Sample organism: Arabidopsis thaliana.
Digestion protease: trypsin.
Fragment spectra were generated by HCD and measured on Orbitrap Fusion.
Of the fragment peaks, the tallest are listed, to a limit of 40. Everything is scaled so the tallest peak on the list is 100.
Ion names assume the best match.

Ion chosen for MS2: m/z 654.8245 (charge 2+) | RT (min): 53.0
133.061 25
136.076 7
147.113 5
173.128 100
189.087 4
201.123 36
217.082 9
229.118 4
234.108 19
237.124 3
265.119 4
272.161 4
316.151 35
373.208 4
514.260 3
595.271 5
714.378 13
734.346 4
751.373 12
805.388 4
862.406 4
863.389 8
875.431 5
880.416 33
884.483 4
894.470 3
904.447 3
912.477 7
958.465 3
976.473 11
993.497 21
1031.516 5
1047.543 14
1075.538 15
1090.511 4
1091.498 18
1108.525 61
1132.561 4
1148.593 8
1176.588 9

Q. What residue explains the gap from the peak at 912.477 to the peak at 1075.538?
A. A residue mass of 163.063, that of tyrosine (Y), matches the observed gap of 163.061.

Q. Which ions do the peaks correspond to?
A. 133.061 (y1 +N) | 234.108 (y2 +T) | 595.271 (y5 +PTY) | 751.373 (y6 +R) | 880.416 (y7 +E) | 993.497 (y8 +I) | 1108.525 (y9 +D) | 201.123 (b2 +SL) | 316.151 (b3 +D) | 714.378 (b6 +IER) | 912.477 (b8 +PT) | 1075.538 (b9 +Y) | 1176.588 (b10 +T) | 217.082 (y2-NH3) | 734.346 (y6-NH3) | 862.406 (y7-H2O) | 863.389 (y7-NH3) | 976.473 (y8-NH3) | 1090.511 (y9-H2O) | 1091.498 (y9-NH3) | 894.470 (b8-H2O) | 173.128 (a2) | 884.483 (a8) | 1047.543 (a9) | 1148.593 (a10) | 229.118 (internal LD) | 237.124 (internal TY-CO) | 265.119 (internal TY) | 514.260 (internal DIER) | 136.076 (Imm-Y)

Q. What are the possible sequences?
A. SLDIERPTYTN (0.99)